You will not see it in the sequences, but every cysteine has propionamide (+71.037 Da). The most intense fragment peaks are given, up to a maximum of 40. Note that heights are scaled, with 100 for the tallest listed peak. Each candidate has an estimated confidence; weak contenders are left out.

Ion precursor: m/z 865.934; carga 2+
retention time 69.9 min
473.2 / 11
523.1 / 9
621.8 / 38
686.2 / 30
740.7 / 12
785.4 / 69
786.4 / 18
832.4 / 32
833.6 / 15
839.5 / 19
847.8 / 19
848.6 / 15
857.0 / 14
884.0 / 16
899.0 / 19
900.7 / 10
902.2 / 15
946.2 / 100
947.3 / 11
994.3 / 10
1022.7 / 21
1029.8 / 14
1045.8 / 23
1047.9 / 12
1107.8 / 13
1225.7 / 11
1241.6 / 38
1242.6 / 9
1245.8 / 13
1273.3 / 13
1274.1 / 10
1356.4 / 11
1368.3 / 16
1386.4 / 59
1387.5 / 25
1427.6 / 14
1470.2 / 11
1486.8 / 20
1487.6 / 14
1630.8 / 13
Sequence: DASTDPVVNPNYITPK
Probability: 99%
Next best: none close
Chemical formula: C76H119N19O27
Monoisotopic mass: 1729.8523 Da
Intensity explained: 57%
Cleavages seen: 6 of 15
What each peak is:
* 523.1 = y9++
* 621.8 = y11++
* 686.2 = b7
* 785.4 = b8
* 786.4 = b8 13C
* 832.4 = y7
* 833.6 = y7 13C
* 857.0 = precursor-H2O++
* 946.2 = y8
* 947.3 = y8 13C
* 1241.6 = y11
* 1242.6 = y11 13C
* 1273.3 = b12
* 1386.4 = b13
* 1387.5 = b13 13C

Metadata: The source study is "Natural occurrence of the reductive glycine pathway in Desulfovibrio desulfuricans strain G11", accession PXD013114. Organism of origin: Desulfovibrio falkowii. Proteins were subjected to digestion with trypsin. Instrument used: LTQ Orbitrap. Fragmentation used: CID. Fragment tolerance: 0.5 m/z.